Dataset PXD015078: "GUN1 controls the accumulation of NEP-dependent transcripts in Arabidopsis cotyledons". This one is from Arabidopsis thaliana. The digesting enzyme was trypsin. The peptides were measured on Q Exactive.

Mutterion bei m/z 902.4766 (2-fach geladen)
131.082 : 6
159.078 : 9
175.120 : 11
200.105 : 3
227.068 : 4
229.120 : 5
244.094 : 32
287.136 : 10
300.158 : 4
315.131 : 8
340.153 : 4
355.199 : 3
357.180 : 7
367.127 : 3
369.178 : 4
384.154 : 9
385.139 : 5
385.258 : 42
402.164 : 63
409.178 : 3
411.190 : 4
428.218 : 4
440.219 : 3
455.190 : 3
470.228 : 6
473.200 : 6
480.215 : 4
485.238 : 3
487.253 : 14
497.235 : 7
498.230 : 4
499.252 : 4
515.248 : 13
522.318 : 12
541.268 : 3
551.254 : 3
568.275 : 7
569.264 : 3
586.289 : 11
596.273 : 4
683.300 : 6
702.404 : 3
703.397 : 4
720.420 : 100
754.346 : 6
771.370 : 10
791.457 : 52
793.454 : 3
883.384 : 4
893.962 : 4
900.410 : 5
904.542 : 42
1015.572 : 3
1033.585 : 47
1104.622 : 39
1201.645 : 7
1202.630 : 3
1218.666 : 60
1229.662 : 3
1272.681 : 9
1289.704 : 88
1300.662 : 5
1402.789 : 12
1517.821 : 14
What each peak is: 175.120: y1 +R; 385.258: y3 +PI; 522.318: y4 +H; 720.420: y6 +PT; 791.457: y7 +A; 904.542: y8 +L; 1033.585: y9 +E; 1104.622: y10 +A; 1218.666: y11 +N; 1289.704: y12 +A; 1402.789: y13 +I; 1517.821: y14 +D; 159.078: b2 +SA; 287.136: b3 +Q; 402.164: b4 +D; 515.248: b5 +I; 586.289: b6 +A; 771.370: b8 +NA; 900.410: b9 +E; 702.404: y6-H2O; 703.397: y6-NH3; 1015.572: y9-H2O; 1201.645: y11-NH3; 1272.681: y12-NH3; 384.154: b4-H2O; 385.139: b4-NH3; 497.235: b5-H2O; 568.275: b6-H2O; 569.264: b6-NH3; 683.300: b7-NH3; 754.346: b8-NH3; 883.384: b9-NH3; 131.082: a2; 487.253: a5; 893.962: p-NH3(2+); 200.105: AQ internal; 229.120: DI internal; 244.094: QD internal; 300.158: DIA internal; 315.131: AQD internal; 357.180: QDI internal; 428.218: AQDI internal
Peptide call: SAQDIANAELAPTHPIR
Probability correct: 99%
Molecular formula: C77H126N24O26
Error: +6.2 ppm
Share of listed intensity explained: 91%
Backbone bonds with an ion: 13 of 16
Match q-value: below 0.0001
Stretches of unproven order: S1-A2, P12-T13, P15-I16